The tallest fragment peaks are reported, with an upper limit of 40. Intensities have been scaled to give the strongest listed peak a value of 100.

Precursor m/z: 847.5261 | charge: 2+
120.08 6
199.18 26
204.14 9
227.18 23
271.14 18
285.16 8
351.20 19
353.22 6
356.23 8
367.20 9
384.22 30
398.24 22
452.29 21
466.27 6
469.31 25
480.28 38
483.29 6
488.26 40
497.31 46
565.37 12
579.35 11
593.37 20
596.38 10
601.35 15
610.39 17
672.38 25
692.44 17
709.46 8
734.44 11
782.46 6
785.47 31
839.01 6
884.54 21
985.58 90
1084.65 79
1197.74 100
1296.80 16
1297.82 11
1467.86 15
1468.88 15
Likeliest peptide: LLGNVLVTVLAIHFGK 99%
Theoretical neutral mass: 1693.0291 Da | Precursor error: +5.1 ppm | Matched intensity: 86% | Backbone bonds with an ion: 12 of 15 | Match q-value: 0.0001 | Neutral mass: 1693.038 Da
Ions assigned: y2 = 204.14 | y3 = 351.20 | y4 = 488.26 | y5 = 601.35 | y6 = 672.38 | y7 = 785.47 | y8 = 884.54 | y9 = 985.58 | y10 = 1084.65 | y11 = 1197.74 | y12 = 1296.80 | y14 = 1467.86 | y14++ = 734.44 | b2 = 227.18 | b4 = 398.24 | b5 = 497.31 | b6 = 610.39 | b7 = 709.46 | b5-NH3 = 480.28 | b6-NH3 = 593.37 | b7-NH3 = 692.44 | a2 = 199.18 | a5 = 469.31 | prec-NH3++ = 839.01 | internal GNV = 271.14 | internal LGNV = 384.22 | F immonium = 120.08

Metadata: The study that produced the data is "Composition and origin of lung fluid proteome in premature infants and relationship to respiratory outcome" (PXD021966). Sample species: Homo sapiens. Sample details: material: tracheal aspirate; clinical group: intubated premature infant with lung injury. Cleavage enzyme: trypsin. Spectra from Q Exactive, fragmentation method HCD.